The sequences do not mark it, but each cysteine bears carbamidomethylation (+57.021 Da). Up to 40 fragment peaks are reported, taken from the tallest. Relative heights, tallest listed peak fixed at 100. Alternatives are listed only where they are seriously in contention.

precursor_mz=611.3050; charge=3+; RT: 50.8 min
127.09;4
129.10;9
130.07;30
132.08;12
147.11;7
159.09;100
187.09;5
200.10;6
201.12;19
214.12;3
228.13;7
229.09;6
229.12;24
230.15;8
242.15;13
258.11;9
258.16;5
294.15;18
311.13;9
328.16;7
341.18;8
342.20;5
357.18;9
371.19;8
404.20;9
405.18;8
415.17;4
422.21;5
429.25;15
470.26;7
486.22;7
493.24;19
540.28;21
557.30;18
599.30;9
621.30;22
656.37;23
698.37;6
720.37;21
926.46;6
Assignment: LDLQEVNNWVQAQM[Oxidation]K
Confidence in the match: very high
Formula: C79H126N22O26S | Precursor error: -0.1 ppm | Bond coverage: 12 of 14 | Protein: Serpin family F member 1 (SERPINF1, A0A8C0PWC9)
Fragment matches:
127.09;4 unknown
129.10;9 y_1-H2O
130.07;30 unknown
132.08;12 unknown
147.11;7 y_1
159.09;100 immonium W
187.09;5 unknown
200.10;6 QA internal
201.12;19 a_2
214.12;3 VN internal
228.13;7 VQ internal
229.09;6 NN internal
229.12;24 b_2
230.15;8 y_2-CH4SO
242.15;13 LQ internal
258.11;9 QE internal
258.16;5 unknown
294.15;18 y_2
311.13;9 unknown
328.16;7 VNN internal
341.18;8 unknown
342.20;5 b_3
357.18;9 DLQ internal
371.19;8 LQE internal
404.20;9 y_3-H2O
405.18;8 y_3-NH3
415.17;4 NNW internal
422.21;5 y_3
429.25;15 y_4-CH4SO
470.26;7 b_4
486.22;7 DLQE internal
493.24;19 y_4
540.28;21 unknown
557.30;18 y_5-CH4SO
599.30;9 b_5
621.30;22 y_5
656.37;23 y_6-CH4SO
698.37;6 b_6
720.37;21 y_6
926.46;6 b_8

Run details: The origin of the sample is Canis lupus familiaris. Experimental condition: strain: adipose-derived mesenchymal stem cells; material: secretome (conditioned culture medium); health: healthy donor; medium: serum-free DMEM low glucose, 48 h; extract: TCA/deoxycholate protein precipitation, trypsin digest. The digest was prepared with trypsin. The data come from Q Exactive Plus.